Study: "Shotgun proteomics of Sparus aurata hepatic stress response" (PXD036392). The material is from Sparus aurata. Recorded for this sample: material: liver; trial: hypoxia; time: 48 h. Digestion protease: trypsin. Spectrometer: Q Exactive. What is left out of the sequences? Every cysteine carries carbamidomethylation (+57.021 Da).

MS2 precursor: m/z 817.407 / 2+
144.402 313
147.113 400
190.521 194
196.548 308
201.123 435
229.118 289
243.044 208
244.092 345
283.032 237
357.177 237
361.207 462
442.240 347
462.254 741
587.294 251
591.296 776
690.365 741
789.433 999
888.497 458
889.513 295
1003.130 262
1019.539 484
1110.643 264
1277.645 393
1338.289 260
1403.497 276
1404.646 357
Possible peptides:
* IDQSGNMVVVETVDK (0.99)
Calculated monoisotopic mass: 1632.8029 Da
Share of listed intensity explained: 68%
Backbone bonds with an ion: 10 of 14
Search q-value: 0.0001
Protein: Amine oxidase (mao, A0A671TPY8)
Location: 289-303
Species: Sparus aurata
Fragment assignments: 147.113 (y1); 201.123 (a2); 229.118 (b2); 244.092 (int(DQ)); 357.177 (b3); 361.207 (y3); 462.254 (y4); 587.294 (y11-NH3²⁺); 591.296 (y5); 690.365 (y6); 789.433 (y7); 888.497 (y8); 1019.539 (y9); 1277.645 (y12)